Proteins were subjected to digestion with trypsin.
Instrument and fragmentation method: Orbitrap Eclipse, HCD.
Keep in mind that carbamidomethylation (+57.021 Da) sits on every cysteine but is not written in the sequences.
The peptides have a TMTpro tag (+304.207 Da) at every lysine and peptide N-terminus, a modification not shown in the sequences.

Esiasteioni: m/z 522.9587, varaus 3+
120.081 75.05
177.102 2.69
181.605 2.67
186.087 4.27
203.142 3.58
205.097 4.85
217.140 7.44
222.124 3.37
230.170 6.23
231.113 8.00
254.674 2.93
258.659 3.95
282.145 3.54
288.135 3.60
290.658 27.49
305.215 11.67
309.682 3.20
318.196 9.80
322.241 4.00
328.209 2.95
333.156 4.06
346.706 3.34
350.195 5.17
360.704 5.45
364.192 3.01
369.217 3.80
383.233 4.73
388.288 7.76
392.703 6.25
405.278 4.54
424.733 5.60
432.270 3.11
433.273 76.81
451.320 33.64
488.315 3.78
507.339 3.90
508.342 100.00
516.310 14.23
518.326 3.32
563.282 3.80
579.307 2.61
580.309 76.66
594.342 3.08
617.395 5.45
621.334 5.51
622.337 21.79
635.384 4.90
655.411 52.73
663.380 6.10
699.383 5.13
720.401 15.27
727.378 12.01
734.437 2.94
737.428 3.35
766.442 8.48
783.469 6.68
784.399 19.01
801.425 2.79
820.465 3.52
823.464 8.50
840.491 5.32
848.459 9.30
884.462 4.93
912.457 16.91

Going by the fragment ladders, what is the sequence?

The precursor m/z of 522.9587 at charge 3+ translates to a neutral mass of 1565.854 Da.

The y series is read from the C-terminus and starts from water plus a proton (19.018):
y1 451.320: +432.302 = K(+304.21)
y2 508.342: +57.022 = G
y3 655.411: +147.069 = F
y4 783.469: +128.058 = Q
y5 840.491: +57.022 = G
Going from the last y ion to the whole peptide (MH+): 726.37 = a gap (residues unknown)

Stepping through the b ions from the N-terminus, beginning from a proton (1.007):
b1 433.273: +432.266 = Q with the terminal +304.21
b2 580.309: +147.036 = M(+15.99)
b3 727.378: +147.069 = F
b4 784.399: +57.021 = G
b5 912.457: +128.058 = Q
MH+ minus water minus the last b ion: 636.39 = a gap (residues unknown)

For the matched peptide, QM[Oxidation]FGQFGK, the calculated mass is 1565.852 Da.

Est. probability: 99%
Annotated peaks: [(120.081, "immonium F"), (177.102, "int(FG-CO)"), (186.087, "int(GQ)"), (205.097, "int(FG)"), (254.674, "y2++"), (305.215, "cleaved tag"), (328.209, "y3++"), (333.156, "int(FGQ)"), (405.278, "a1"), (433.273, "b1"), (451.320, "y1"), (508.342, "y2"), (516.310, "b2-CH4SO"), (563.282, "b2-NH3"), (580.309, "b2"), (655.411, "y3"), (663.380, "b3-CH4SO"), (699.383, "a3"), (720.401, "b4-CH4SO"), (727.378, "b3"), (766.442, "y4-NH3"), (783.469, "y4"), (784.399, "b4"), (823.464, "y5-NH3"), (840.491, "y5"), (848.459, "b5-CH4SO"), (884.462, "a5"), (912.457, "b5")]